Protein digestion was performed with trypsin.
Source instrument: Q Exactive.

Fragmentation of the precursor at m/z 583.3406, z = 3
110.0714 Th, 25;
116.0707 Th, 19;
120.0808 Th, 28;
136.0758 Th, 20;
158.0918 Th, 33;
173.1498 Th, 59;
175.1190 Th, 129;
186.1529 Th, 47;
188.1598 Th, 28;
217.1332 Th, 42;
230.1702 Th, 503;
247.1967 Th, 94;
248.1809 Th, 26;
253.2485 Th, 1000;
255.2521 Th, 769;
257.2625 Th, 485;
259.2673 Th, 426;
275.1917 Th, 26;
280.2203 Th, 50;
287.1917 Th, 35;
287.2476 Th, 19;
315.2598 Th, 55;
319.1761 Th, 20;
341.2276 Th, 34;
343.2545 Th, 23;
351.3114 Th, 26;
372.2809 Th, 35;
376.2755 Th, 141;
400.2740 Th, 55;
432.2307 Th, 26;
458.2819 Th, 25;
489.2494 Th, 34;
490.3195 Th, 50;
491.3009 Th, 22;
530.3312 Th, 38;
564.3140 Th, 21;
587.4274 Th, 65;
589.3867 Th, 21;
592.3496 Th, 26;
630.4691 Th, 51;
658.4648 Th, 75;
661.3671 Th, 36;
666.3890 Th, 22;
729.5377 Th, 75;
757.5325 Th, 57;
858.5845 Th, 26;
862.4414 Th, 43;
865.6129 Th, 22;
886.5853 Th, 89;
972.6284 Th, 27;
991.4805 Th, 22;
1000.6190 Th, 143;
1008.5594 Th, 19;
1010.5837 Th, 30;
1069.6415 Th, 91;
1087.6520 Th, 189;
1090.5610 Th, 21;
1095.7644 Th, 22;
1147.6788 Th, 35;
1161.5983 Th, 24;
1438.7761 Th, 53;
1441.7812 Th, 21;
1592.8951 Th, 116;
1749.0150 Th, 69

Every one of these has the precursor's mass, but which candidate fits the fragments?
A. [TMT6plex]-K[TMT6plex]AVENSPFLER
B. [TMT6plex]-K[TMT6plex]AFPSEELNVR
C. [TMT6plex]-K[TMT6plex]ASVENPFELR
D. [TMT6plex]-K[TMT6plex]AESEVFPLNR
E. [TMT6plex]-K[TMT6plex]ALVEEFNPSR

A. Totals of matched b and y ions: 13 for A, 5 for B, 9 for C, 5 for D and 5 for E.

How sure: high, 99%
Peak labels: y1 (175.1190); y4 (564.3140); y5 (661.3671); y7 (862.4414); y8 (991.4805); y9 (1090.5610); y10 (1161.5983); b1 (587.4274); b2 (658.4648); b3 (757.5325); b5 (1000.6190); b6 (1087.6520); b8^2 (666.3890); y1-NH3 (158.0918); b6-H2O (1069.6415); a2 (630.4691); a3 (729.5377); a5 (972.6284); imm. F (120.0808); whole tag (230.1702)